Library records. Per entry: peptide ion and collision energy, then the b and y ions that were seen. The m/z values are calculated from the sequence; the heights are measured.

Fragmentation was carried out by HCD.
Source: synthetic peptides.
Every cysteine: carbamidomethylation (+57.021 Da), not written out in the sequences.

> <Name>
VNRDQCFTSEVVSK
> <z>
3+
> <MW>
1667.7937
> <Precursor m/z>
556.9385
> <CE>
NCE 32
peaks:
(1336.595,0.043) <b11>,(1237.527,0.054) <b10>,(1056.503,0.054) <y9>,
(1021.452,0.024) <b8>,(920.404,0.130) <b7>,(896.472,0.259) <y8>,
(785.370,0.427) <y13^2>,(773.336,0.538) <b6>,(749.404,1.000) <y7>,
(728.348,0.124) <y12^2>,(718.335,0.046) <b12^2>,(648.356,0.792) <y6>,
(619.267,0.025) <b10^2>,(613.305,0.486) <b5>,(561.324,0.209) <y5>,
(528.755,0.018) <y9^2>,(511.230,0.091) <b8^2>,(485.247,0.238) <b4>,
(460.706,0.026) <b7^2>,(432.282,0.266) <y4>,(387.172,0.157) <b6^2>,
(375.206,0.024) <y7^2>,(370.220,0.061) <b3>,(333.213,0.403) <y3>,
(324.682,0.032) <y6^2>,(307.156,0.167) <b5^2>,(243.127,0.040) <b4^2>,
(234.145,0.601) <y2>,(214.119,0.060) <b2>,(147.113,0.192) <y1>

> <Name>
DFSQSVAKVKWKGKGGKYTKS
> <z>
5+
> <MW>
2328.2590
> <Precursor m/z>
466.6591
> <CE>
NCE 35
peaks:
(926.544,0.042) <y17^2>,(925.510,0.078) <y9>,(868.489,0.032) <y8>,
(833.494,0.158) <y15^2>,(797.975,0.083) <y14^2>,(740.394,0.109) <y7>,
(733.928,0.183) <y13^2>,(689.729,0.035) <y19^3>,(684.393,0.148) <y12^2>,
(660.718,0.049) <y18^3>,(620.346,0.320) <y11^2>,(618.032,1.000) <y17^3>,
(611.344,0.049) <b17^3>,(589.021,0.250) <y16^3>,(555.998,0.427) <y15^3>,
(532.319,0.102) <y14^3>,(527.306,0.159) <y10^2>,(498.256,0.078) <y4>,
(489.621,0.091) <y13^3>,(463.259,0.206) <y9^2>,(456.598,0.046) <y12^3>,
(434.748,0.034) <y8^2>,(413.900,0.040) <y11^3>,(370.701,0.039) <y7^2>,
(350.135,0.018) <b3>,(342.190,0.012) <y6^2>,(335.193,0.067) <y3>,
(263.103,0.212) <b2>,(249.632,0.019) <y4^2>,(234.145,0.190) <y2>,
(106.050,0.413) <y1>

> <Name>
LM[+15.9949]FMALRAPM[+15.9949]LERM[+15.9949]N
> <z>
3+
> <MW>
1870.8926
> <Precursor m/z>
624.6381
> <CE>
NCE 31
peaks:
(879.912,0.079) <y14^2>,(806.394,1.000) <y13^2>,(732.860,0.318) <y12^2>,
(667.339,0.276) <y11^2>,(631.821,0.101) <y10^2>,(575.279,0.048) <y9^2>,
(565.240,0.013) <y4>,(408.195,0.101) <b3>,(261.127,0.330) <b2>,
(133.061,0.051) <y1>

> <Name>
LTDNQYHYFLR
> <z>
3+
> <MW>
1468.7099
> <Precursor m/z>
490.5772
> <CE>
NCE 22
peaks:
(898.457,0.017) <y6>,(735.394,0.032) <y5>,(678.820,1.000) <y10^2>,
(628.296,0.921) <y9^2>,(598.335,0.041) <y4>,(572.267,0.006) <b5>,
(570.783,0.104) <y8^2>,(513.761,0.017) <y7^2>,(449.732,0.021) <y6^2>,
(444.209,0.003) <b4>,(436.698,0.009) <b7^2>,(368.200,0.010) <y5^2>,
(330.166,0.006) <b3>,(288.203,0.006) <y2>,(215.139,0.160) <b2>,
(175.119,0.010) <y1>

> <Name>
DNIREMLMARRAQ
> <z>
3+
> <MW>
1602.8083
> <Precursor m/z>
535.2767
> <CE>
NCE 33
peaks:
(1003.470,0.013) <b8>,(872.429,0.077) <b7>,(759.345,0.111) <b6>,
(729.377,0.018) <b12^2>,(628.305,0.120) <b5>,(553.284,0.186) <y9^2>,
(499.262,0.028) <b4>,(488.763,0.130) <y8^2>,(436.718,0.011) <b7^2>,
(423.242,0.031) <y7^2>,(380.176,0.011) <b6^2>,(374.215,0.023) <y3>,
(366.700,0.016) <y6^2>,(314.656,0.013) <b5^2>,(301.180,0.014) <y5^2>,
(230.077,0.119) <b2>,(218.114,0.219) <y2>,(147.076,1.000) <y1>

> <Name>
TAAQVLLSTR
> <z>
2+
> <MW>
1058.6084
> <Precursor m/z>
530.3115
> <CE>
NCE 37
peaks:
(958.568,0.033) <y9>,(887.531,0.381) <y8>,(816.494,0.282) <y7>,
(688.435,0.718) <y6>,(589.367,0.850) <y5>,(584.340,0.005) <b6>,
(476.283,0.455) <y4>,(471.256,0.037) <b5>,(444.269,0.004) <y8^2>,
(408.751,0.002) <y7^2>,(372.188,0.129) <b4>,(363.199,0.355) <y3>,
(344.721,0.001) <y6^2>,(295.187,0.008) <y5^2>,(276.167,0.081) <y2>,
(244.129,0.209) <b3>,(175.119,0.192) <y1>,(173.092,1.000) <b2>

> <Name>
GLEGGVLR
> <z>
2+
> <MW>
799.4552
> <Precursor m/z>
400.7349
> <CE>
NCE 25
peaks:
(630.357,1.000) <y6>,(626.351,0.001) <b7>,(513.267,0.003) <b6>,
(501.314,0.848) <y5>,(444.293,0.141) <y4>,(414.198,0.003) <b5>,
(387.271,0.036) <y3>,(372.224,0.028) <y7^2>,(357.177,0.011) <b4>,
(315.682,0.035) <y6^2>,(300.155,0.064) <b3>,(288.203,0.296) <y2>,
(251.161,0.014) <y5^2>,(222.650,0.026) <y4^2>,(175.119,0.138) <y1>,
(171.113,0.690) <b2>